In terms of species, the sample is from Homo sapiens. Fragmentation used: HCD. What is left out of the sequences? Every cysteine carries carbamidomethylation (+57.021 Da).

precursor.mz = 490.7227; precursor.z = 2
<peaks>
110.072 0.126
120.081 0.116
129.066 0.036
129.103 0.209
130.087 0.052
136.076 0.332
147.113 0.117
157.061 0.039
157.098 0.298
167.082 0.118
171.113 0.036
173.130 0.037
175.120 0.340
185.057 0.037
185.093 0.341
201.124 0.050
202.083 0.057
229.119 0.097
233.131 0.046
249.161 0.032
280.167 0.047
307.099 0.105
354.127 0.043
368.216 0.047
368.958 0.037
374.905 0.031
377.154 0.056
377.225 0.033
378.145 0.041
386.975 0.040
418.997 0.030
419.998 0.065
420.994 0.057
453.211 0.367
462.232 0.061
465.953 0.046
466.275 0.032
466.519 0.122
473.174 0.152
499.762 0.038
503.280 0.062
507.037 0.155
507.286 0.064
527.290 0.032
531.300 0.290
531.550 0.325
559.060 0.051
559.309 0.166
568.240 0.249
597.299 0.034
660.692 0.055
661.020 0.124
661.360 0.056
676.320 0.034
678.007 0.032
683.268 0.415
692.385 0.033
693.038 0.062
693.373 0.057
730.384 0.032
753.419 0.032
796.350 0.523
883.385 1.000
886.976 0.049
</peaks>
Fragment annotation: 175.120 y1; 453.211 y3; 568.240 y4; 683.268 y5; 796.350 y6; 883.385 y7; 185.093 b2; 167.082 b2-H2O; 280.167 b3-H2O; 157.098 a2; 173.130 internal SL-CO; 201.124 internal SL; 229.119 internal LD; 136.076 imm(Y)
Likeliest peptide: PSLDDYDR [99%]
Calculated mass: 979.4247 Da
Mass error: +6.3 ppm
Cleavages seen: 6 of 7
Organism: Homo sapiens
Measured neutral mass: 979.431 Da